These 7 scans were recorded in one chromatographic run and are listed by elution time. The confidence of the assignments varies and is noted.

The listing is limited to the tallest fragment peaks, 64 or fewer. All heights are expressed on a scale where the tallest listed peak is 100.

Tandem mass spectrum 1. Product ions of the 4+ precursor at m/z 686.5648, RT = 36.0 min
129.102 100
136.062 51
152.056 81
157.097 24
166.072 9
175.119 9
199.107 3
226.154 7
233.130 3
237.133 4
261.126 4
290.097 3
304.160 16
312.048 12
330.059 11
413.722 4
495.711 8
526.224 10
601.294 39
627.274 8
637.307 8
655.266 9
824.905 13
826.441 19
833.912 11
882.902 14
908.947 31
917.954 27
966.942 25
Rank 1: GVESSDVHPAPTVQQMSS(ph)PKPAEER
Estimated confidence: leaning, 65%
Not ruled out: GVESSDVHPAPTVQQMS(ph)SPKPAEER - doubtful, 15%; GVESSDVHPAPT(ph)VQQMSSPKPAEER - doubtful, 5%
Same sequence; the site is what is uncertain.
Fragment annotation for the first candidate:
| m/z | ion |
|---|---|
| 175.119 | y1 |
| 304.160 | y2 |
| 601.294 | y5 |
| 826.441 | y7 |
| 413.722 | y7 2+ |
| 882.902 | y15 2+ |
| 966.942 | y17 2+ |
| 157.097 | b2 |
| 833.912 | y15-H3PO4 2+ |
| 917.954 | y17-H3PO4 2+ |
| 129.102 | a2 |
| 199.107 | internal PT |
| 226.154 | internal PK |
| 237.133 | internal VH |
| 290.097 | internal SSD |

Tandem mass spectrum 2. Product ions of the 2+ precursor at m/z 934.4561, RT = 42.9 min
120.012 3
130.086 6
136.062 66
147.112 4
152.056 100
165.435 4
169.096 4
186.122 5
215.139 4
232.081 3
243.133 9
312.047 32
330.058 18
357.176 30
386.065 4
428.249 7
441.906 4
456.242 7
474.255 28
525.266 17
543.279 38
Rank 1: LENVSQLSLDKS(ph)PTEK
Estimated confidence: leaning, 65%
Not ruled out: LENVSQLS(ph)LDKSPTEK - doubtful, 10%; LENVS(ph)QLSLDKSPTEK - doubtful, 10%
Same sequence; the site is what is uncertain.
Fragment annotation for the first candidate:
| m/z | ion |
|---|---|
| 147.112 | y1 |
| 474.255 | y4 |
| 243.133 | b2 |
| 357.176 | b3 |
| 456.242 | b4 |
| 543.279 | b5 |
| 130.086 | y1-NH3 |
| 525.266 | b5-H2O |
| 215.139 | a2 |
| 428.249 | a4 |

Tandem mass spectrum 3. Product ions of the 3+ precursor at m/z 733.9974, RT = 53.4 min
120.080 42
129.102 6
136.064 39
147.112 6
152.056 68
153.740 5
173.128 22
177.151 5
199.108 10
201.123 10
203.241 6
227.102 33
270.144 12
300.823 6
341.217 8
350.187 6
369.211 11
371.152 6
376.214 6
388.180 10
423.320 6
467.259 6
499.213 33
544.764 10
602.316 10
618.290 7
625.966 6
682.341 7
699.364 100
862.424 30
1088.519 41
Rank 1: TVS(ph)VPSEGQFPEYPPEGATK
Estimated confidence: leaning, 65%
Not ruled out: TVSVPS(ph)EGQFPEYPPEGATK - doubtful, 30%; T(ph)VSVPSEGQFPEYPPEGATK - doubtful, 5%
Same sequence; the site is what is uncertain.
Fragment annotation for the first candidate:
| m/z | ion |
|---|---|
| 147.112 | y1 |
| 376.214 | y4 |
| 602.316 | y6 |
| 699.364 | y7 |
| 350.187 | y7 2+ |
| 862.424 | y8 |
| 1088.519 | y10 |
| 544.764 | y10 2+ |
| 618.290 | y11 2+ |
| 201.123 | b2 |
| 129.102 | y1-H2O |
| 270.144 | b3-H3PO4 |
| 369.211 | b4-H3PO4 |
| 173.128 | a2 |
| 199.108 | internal PE-CO |
| 227.102 | internal PE |
| 371.152 | internal PSEG |
| 499.213 | internal PSEGQ |
| 120.080 | immonium F |

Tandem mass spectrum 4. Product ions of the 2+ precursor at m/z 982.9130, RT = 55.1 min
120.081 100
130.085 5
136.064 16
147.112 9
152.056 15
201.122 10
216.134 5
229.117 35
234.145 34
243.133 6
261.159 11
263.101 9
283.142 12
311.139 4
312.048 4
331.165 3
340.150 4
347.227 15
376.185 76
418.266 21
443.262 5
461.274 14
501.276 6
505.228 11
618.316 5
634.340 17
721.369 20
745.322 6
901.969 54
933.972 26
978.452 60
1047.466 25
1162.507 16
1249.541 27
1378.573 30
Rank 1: LDFIESDS(ph)PC(cam)SSEALSK
Estimated confidence: confident, 98%
Not ruled out: none
Calculated mass: 1963.8122 Da
Mass error: -0.4 ppm
Share of listed intensity explained: 76%
Fragment annotation:
| m/z | ion |
|---|---|
| 147.112 | y1 |
| 234.145 | y2 |
| 347.227 | y3 |
| 418.266 | y4 |
| 634.340 | y6 |
| 721.369 | y7 |
| 978.452 | y9 |
| 229.117 | b2 |
| 376.185 | b3 |
| 618.316 | b5 |
| 130.085 | y1-NH3 |
| 216.134 | y2-H2O |
| 1047.466 | y10-H3PO4 |
| 1162.507 | y11-H3PO4 |
| 1249.541 | y12-H3PO4 |
| 1378.573 | y13-H3PO4 |
| 201.122 | a2 |
| 243.133 | internal IE |
| 261.159 | internal FI |
| 263.101 | internal DF |
| 505.228 | internal DFIE |
| 120.081 | immonium F |

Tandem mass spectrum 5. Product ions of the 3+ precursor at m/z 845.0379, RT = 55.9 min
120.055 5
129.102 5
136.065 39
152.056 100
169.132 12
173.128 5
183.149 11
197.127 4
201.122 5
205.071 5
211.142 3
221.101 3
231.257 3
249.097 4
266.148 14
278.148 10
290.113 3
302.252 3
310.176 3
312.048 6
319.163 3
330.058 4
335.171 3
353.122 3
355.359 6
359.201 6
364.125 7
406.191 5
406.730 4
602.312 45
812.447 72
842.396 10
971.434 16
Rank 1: T(ph)PPGPPPPDDDEDDPVPLPVSGDK
Estimated confidence: fairly confident, 90%
Not ruled out: none
Calculated mass: 2532.0945 Da
Mass error: -1.0 ppm
Share of listed intensity explained: 34%
Fragment annotation:
| m/z | ion |
|---|---|
| 319.163 | y3 |
| 406.191 | y4 |
| 602.312 | y6 |
| 812.447 | y8 |
| 406.730 | y8 2+ |
| 129.102 | y1-H2O |
| 278.148 | b3-H3PO4 |
| 335.171 | b4-H3PO4 |

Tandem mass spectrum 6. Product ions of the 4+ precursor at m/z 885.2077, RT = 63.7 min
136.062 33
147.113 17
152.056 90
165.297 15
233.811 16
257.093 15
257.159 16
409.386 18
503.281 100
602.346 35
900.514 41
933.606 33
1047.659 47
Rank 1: KPVLPALTINPTIAEGPS(ph)PTSEGASEANLVDLQK
Estimated confidence: doubtful, 35%
Not ruled out: KPVLPALTINPTIAEGPSPTS(ph)EGASEANLVDLQK - doubtful, 5%; KPVLPALTINPTIAEGPSPTSEGAS(ph)EANLVDLQK - doubtful, 5%; KPVLPALTINPT(ph)IAEGPSPTSEGASEANLVDLQK - doubtful, 5%; other - tentative, 50%
Same sequence; the site is what is uncertain.
Fragment annotation for the first candidate:
| m/z | ion |
|---|---|
| 147.113 | y1 |
| 503.281 | y4 |
| 602.346 | y5 |
| 900.514 | y8 |
| 933.606 | b9 |
| 1047.659 | b10 |
| 257.159 | y2-H2O |

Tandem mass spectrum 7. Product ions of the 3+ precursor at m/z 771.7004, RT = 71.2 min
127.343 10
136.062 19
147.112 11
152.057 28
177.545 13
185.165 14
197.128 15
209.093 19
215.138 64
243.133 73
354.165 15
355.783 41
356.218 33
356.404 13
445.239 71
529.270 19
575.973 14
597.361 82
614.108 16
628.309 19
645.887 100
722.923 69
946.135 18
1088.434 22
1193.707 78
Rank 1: ELLVSALQELESSTSNS(ph)PSNK
Estimated confidence: leaning, 80%
Not ruled out: ELLVSALQELESSTS(ph)NSPSNK - doubtful, 5%; other - doubtful, 15%
Same sequence; the site is what is uncertain.
Fragment annotation for the first candidate:
| m/z | ion |
|---|---|
| 147.112 | y1 |
| 445.239 | y4 |
| 1088.434 | y10 |
| 243.133 | b2 |
| 356.218 | b3 |
| 628.309 | y6-H3PO4 |
| 215.138 | a2 |

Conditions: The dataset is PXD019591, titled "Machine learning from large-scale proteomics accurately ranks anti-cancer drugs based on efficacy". Species: Homo sapiens. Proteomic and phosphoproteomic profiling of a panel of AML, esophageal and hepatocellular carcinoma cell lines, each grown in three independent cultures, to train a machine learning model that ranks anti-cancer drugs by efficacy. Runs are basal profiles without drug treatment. Urea lysis, trypsin digestion, Oasis HLB desalting, TiO2 phosphopeptide enrichment; LC-MS/MS on Dionex UltiMate 3000 with Q Exactive Plus, 60 min gradient, data-dependent HCD acquisition. Conditions of this sample: material: cancer cell line. The proteins had been digested by trypsin. Measurements were performed with Q Exactive Plus as the instrument.